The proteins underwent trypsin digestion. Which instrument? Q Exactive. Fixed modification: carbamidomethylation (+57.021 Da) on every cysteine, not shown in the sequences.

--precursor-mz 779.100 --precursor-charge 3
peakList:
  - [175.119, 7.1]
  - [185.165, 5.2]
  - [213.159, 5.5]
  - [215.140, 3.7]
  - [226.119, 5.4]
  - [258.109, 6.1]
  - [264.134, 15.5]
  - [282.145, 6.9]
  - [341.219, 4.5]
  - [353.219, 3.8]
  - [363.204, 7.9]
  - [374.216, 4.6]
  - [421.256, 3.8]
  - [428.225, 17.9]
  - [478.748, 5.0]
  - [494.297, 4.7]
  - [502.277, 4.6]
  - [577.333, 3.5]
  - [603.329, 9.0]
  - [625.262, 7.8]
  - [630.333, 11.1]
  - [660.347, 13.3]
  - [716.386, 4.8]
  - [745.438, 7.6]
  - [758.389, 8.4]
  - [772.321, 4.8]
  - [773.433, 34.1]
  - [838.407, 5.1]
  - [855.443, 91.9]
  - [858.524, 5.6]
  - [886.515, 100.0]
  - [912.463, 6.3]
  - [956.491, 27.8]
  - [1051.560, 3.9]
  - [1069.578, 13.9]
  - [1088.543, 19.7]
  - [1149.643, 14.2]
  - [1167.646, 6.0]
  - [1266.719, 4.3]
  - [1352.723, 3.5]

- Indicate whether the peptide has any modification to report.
  Yes, it is modified: cyclisation to pyroglutamate on the N-terminus.

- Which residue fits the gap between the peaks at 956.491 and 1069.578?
  Peak-to-peak difference 113.087; matches leucine or isoleucine (L/I), residue mass 113.084.

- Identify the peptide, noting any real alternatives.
  1. [Gln->pyro-Glu]-QALGIHGLLPPSVLTPQQQAQR | 99%

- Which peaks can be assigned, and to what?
  y1+ = 175.119; VL-CO internal = 185.165; VL internal = 213.159; LT internal = 215.140; PQ internal = 226.119; PPS-H2O internal = 264.134; PPS internal = 282.145; y3+ = 374.216; LGIH internal = 421.256; y7++ = 428.225; y8++ = 478.748; PPSVL internal = 494.297; y4+ = 502.277; b6+ = 603.329; y5+ = 630.333; b7+ = 660.347; y13-H2O++ = 716.386; a8+ = 745.438; y6+ = 758.389; b8+ = 773.433; y7-NH3+ = 838.407; y7+ = 855.443; a9+ = 858.524; b9+ = 886.515; y8+ = 956.491; y9-H2O+ = 1051.560; y9+ = 1069.578; b12-H2O+ = 1149.643; b12+ = 1167.646; b13+ = 1266.719; y12+ = 1352.723

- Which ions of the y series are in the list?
  y1, y3, y4, y5, y6, y7, y8, y9 and y12.

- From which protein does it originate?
  Malic enzyme (M514_03287, A0A085NL52), residues 63 to 84.

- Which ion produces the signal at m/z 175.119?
  m/z 175.119 = y1+; the last residue (R), charge 1+.